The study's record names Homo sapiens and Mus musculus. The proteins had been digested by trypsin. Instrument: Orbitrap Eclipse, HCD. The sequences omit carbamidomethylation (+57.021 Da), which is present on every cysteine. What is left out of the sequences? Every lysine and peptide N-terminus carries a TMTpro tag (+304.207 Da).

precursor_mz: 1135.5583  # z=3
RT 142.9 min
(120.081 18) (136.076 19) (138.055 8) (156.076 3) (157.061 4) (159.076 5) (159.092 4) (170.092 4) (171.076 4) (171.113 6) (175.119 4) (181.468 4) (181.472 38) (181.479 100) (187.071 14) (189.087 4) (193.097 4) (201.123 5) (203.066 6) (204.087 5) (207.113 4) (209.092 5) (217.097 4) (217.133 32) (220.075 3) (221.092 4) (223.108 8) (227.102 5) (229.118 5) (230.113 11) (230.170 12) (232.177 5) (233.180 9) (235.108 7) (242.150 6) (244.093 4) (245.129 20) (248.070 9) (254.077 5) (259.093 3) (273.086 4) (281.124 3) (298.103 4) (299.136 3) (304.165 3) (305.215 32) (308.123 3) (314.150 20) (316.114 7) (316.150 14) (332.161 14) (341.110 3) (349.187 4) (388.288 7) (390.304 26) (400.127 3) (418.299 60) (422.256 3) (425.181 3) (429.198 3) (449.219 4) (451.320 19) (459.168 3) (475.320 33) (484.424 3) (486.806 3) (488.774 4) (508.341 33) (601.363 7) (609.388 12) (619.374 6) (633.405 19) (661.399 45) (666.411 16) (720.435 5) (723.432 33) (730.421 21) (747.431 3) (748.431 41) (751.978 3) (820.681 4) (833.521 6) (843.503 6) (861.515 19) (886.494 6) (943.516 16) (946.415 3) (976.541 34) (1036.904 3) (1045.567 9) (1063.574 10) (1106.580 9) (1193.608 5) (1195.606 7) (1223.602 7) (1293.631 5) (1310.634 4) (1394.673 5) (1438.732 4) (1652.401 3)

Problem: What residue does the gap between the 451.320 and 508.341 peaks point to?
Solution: The difference is 57.021, which corresponds to glycine (G), residue mass 57.021.

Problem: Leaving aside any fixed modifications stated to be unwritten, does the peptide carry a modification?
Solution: None to report.

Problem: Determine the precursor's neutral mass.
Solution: (m/z − 1.00728) × 3 = 3403.653 Da.

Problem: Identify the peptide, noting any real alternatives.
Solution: IGWSLDSCSTQLGEEPFSYGYGGTGK (prob. 0.99)

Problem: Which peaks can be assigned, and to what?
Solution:
- immonium F, 120.081
- immonium Y, 136.076
- internal-GT, 159.076
- immonium W, 159.092
- internal-ST-H2O, 171.076
- internal-LG, 171.113
- internal-GE, 187.071
- internal-ST, 189.087
- internal-YG-CO, 193.097
- internal-SL, 201.123
- internal-DS, 203.066
- internal-FS-CO, 207.113
- internal-EP-H2O, 209.092
- internal-FS-H2O, 217.097
- internal-PF-CO, 217.133
- internal-SC-CO, 220.075
- internal-YG, 221.092
- internal-EP, 227.102
- internal-LD, 229.118
- internal-TQ, 230.113
- internal-FS, 235.108
- internal-QL, 242.150
- internal-PF, 245.129
- internal-SC, 248.070
- internal-EE, 259.093
- internal-GEE-H2O, 298.103
- intact tag, 305.215
- internal-SYG, 308.123
- internal-PFS-H2O, 314.150
- internal-GEE, 316.114
- internal-SLD, 316.150
- internal-PFS, 332.161
- a1, 390.304
- b1, 418.299
- internal-LGEE, 429.198
- y1, 451.320
- b2, 475.320
- y2, 508.341
- y3, 609.388
- a3, 633.405
- b3, 661.399
- y4, 666.411
- a4, 720.435
- y5, 723.432
- b4-H2O, 730.421
- b4, 748.431
- a5, 833.521
- b5-H2O, 843.503
- b5, 861.515
- y6, 886.494
- y7, 943.516
- b6, 976.541
- b7-H2O, 1045.567
- b7, 1063.574
- y8, 1106.580
- y9, 1193.608
- a8, 1195.606
- b8, 1223.602
- b9, 1310.634

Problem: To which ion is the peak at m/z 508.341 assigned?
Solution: m/z 508.341 is y2: the last 2 residues (GK), charge 1+.

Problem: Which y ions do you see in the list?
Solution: y1, y2, y3, y4, y5, y6, y7, y8 and y9.

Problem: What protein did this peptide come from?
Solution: Heterogeneous nuclear ribonucleoprotein U-like protein 1 (HNRNPUL1, Q9BUJ2, Homo sapiens), residues 284 to 309 (shared; other genes: 1).